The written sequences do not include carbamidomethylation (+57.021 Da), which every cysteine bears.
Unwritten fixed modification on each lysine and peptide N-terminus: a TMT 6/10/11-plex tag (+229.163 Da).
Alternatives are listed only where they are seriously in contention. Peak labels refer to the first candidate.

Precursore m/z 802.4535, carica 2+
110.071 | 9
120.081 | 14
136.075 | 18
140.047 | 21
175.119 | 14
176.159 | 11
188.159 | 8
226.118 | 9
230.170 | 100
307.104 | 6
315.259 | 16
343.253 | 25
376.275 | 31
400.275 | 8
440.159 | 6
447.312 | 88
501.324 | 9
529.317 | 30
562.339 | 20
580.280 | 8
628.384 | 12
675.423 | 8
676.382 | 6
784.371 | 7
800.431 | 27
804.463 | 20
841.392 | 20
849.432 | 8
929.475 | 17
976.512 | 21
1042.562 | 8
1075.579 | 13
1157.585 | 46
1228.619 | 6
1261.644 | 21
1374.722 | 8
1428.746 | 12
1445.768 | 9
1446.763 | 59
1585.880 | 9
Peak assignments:
y1 376.275
y2 447.312
y3 562.339
y4 675.423
y5 804.463
y7 976.512
y8 1075.579
y10 1261.644
b1 343.253
b2 400.275
b3 529.317
b4 628.384
b6 800.431
b7 929.475
b8 1042.562
b9 1157.585
b10 1228.619
a1 315.259
a3 501.324
cleaved tag 230.170
Putative peptide: LGEVGDEIDAK, confident
Modified residues: only the fixed ones
Chemical formula: C64[13C]8H120N14[15N]2O24
Precursor mass error: +3.4 ppm
Bonds covered: 9 of 10
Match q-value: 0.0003
Source protein: Bcl-2 homologous antagonist/killer (NEMVEDRAFT_v1g196260, A7RF38)

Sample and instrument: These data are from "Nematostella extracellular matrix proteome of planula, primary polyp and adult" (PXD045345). The sample is from Nematostella vectensis. The sample: material: decellularized mesoglea (extracellular matrix). Cleaved with trypsin. The spectra were recorded on Q Exactive.